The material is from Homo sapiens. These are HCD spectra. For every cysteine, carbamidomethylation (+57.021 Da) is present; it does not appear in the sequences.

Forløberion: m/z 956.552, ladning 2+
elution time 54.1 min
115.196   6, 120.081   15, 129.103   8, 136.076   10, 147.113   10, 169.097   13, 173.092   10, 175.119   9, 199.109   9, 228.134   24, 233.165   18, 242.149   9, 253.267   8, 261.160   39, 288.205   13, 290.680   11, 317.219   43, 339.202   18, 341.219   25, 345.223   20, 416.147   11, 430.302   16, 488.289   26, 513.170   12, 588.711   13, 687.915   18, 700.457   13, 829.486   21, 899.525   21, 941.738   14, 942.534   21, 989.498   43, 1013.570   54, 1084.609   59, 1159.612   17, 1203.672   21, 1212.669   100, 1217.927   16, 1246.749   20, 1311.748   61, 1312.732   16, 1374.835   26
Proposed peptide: IFVQLVQANSPASLVGLR
Confidence in the match: high
Lower-ranked matches: none found
Formula: C87H146N24O24; Calculated monoisotopic mass: 1911.0942 Da; Backbone bonds with an ion: 10 of 17; Protein match: Syntenin-1 (SDCBP, O00560); Neutral mass: 1911.089 Da
Peaks accounted for: 120.081 = Imm-F, 169.097 = internal-PA, 175.119 = y1, 228.134 = internal-VQ, 233.165 = a2, 242.149 = internal-QL, 261.160 = b2, 288.205 = y2, 341.219 = internal-VQL, 345.223 = y3, 488.289 = b4, 899.525 = b8, 1013.570 = b9, 1084.609 = y11, 1212.669 = y12, 1311.748 = y13